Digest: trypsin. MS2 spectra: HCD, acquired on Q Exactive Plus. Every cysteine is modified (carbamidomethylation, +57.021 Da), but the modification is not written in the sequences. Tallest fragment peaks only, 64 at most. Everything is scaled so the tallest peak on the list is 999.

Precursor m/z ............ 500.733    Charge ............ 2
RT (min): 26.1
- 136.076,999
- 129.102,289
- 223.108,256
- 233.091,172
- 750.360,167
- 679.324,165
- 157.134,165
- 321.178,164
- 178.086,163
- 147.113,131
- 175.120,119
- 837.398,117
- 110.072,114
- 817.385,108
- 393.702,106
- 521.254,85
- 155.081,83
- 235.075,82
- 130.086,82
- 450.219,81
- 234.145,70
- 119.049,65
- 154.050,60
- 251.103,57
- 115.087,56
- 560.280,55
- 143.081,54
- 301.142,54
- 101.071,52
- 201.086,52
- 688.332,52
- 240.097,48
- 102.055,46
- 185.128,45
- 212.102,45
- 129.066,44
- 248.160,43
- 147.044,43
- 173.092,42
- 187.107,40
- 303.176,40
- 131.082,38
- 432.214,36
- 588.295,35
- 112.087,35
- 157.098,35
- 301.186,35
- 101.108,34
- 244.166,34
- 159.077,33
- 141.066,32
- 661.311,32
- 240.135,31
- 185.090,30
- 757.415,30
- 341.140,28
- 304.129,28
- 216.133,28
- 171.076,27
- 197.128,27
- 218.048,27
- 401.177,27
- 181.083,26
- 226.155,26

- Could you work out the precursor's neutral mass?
  It comes to 999.451 Da, via (m/z − 1.00728) × 2.

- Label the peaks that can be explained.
  y1 +K: 147.113
y2 +S: 234.145
y3 +S: 321.178
y4 +E: 450.219
y5 +A: 521.254
y7 +GT: 679.324
y8 +A: 750.360
y9 +S: 837.398
b2 +YS: 251.103
y1-H2O: 129.102
y1-NH3: 130.086
y2-H2O: 216.133
y4-H2O: 432.214
y7-H2O: 661.311
b2-H2O: 233.091
b3-H2O: 304.129
a2: 223.108
int(AG-CO): 101.071
int(AG): 129.066
int(SA-CO): 131.082
int(SA-H2O): 141.066
int(TA-H2O): 155.081
int(SA): 159.077
int(TA): 173.092
int(AE): 201.086
imm K: 101.108
imm E: 102.055
imm Y: 136.076

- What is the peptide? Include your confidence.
  YSAGTAESSK
Conf.: near certain